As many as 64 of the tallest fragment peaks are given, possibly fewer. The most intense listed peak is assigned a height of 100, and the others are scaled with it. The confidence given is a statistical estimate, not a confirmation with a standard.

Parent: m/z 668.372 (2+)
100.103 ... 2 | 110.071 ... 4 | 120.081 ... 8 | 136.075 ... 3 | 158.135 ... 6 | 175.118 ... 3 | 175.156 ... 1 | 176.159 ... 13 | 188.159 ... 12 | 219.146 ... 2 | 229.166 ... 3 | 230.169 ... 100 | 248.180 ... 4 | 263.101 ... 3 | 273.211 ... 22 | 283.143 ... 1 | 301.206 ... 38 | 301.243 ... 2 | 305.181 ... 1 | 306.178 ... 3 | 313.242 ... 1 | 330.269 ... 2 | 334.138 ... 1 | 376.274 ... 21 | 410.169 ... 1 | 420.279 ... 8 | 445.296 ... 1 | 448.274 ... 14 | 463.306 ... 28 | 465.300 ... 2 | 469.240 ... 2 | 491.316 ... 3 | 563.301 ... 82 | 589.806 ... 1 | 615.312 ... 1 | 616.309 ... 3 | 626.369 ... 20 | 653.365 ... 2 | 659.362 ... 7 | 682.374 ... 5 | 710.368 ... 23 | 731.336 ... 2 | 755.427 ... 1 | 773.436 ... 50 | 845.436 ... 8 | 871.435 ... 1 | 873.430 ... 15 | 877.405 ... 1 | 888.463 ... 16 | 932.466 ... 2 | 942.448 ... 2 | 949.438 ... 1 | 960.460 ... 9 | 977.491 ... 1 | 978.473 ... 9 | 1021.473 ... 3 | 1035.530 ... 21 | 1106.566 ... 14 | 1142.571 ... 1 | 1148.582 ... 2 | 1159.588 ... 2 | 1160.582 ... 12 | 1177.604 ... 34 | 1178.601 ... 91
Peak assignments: 376.274 y1, 463.306 y2, 626.369 y3, 773.436 y4, 888.463 y5, 1035.530 y6, 301.206 b1, 448.274 b2, 563.301 b3, 710.368 b4, 873.430 b5, 960.460 b6, 445.296 y2-H2O, 755.427 y4-H2O, 871.435 y5-NH3, 942.448 b6-H2O, 273.211 a1, 420.279 a2, 682.374 a4, 845.436 a5, 932.466 a6, 659.362 parent-H2O 2+, 263.101 internal FD, 410.169 internal FDF, 120.081 imm. F, 136.075 imm. Y, 230.169 whole tag
Interpretation: [+229.1629]-AFDFYSK[+229.1629]
Reliability: 99%
Share of listed intensity explained: 67% | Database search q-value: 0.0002 | From protein: UspA domain-containing protein (NEMVEDRAFT_v1g246422, A7SNQ4) | Measured neutral mass: 1334.729 Da

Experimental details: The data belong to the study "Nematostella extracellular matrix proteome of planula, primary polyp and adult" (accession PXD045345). The specimen is from Nematostella vectensis. Experimental condition: material: decellularized mesoglea (extracellular matrix). Enzyme: trypsin. Spectra from Q Exactive.